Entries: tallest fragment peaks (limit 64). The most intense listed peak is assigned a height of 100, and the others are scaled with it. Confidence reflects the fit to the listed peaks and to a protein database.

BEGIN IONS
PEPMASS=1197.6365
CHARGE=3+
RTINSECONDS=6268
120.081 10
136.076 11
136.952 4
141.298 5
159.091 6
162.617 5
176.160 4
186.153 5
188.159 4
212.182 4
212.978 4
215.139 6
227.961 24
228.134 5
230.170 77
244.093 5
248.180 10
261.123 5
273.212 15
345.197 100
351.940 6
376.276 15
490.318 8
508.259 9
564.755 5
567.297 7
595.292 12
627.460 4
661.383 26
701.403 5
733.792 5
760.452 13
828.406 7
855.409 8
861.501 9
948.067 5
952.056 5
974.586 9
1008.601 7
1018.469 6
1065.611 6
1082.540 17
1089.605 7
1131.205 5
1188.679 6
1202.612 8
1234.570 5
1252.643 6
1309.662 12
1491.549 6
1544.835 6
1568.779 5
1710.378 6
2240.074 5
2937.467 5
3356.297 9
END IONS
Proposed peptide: (+229.16)-N(+0.98)YSPYYNTIDDLK(+229.16)DQIVDLTVGNNK(+229.16) (confident, 99%)
PTMs: a TMT 6/10/11-plex tag on the N-terminus, deamidation on N1, a TMT 6/10/11-plex tag on K13 and a TMT 6/10/11-plex tag on K25; Elemental formula: C152[13C]12H255N34[15N]3O52; Matched intensity: 60%; Backbone bonds with an ion: 15 of 24; Source protein: Keratin, type I cytoskeletal 9 (KRT9, P35527); Location: 200-224; Observed mass: 3589.888 Da
Peak annotations: 376.28 y(1) +K(+229.16); 490.32 y(2) +N; 661.38 y(4) +GN; 760.45 y(5) +V; 861.50 y(6) +T; 974.59 y(7) +L; 1089.61 y(8) +D; 1188.68 y(9) +V; 1544.84 y(12) +DQI; 1065.61 y(15)++ +DLK(+229.16); 345.20 b(1) +(+229.16)-N(+0.98); 508.26 b(2) +Y; 595.29 b(3) +S; 855.41 b(5) +PY; 1018.47 b(6) +Y; 567.30 a(3); 215.14 internal-TI; 244.09 internal-DQ; 261.12 internal-PY; 701.40 internal-DDLK(+229.16); 136.08 immonium Y; 230.17 intact tag

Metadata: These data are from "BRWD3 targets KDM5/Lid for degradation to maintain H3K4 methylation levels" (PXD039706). Sample from Drosophila melanogaster. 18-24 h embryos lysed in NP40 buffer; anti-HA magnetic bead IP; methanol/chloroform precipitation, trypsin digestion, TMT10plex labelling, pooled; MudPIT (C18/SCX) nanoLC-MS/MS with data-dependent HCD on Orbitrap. Experimental condition: material: embryos; time: 18-24 h after egg laying; extract: anti-HA immunoprecipitation; mixed conditions: BRWD3-HA IP and Oregon-R control IP, 3 replicates each. The protein sample was treated with trypsin for digestion. Instrument: Orbitrap Fusion, HCD.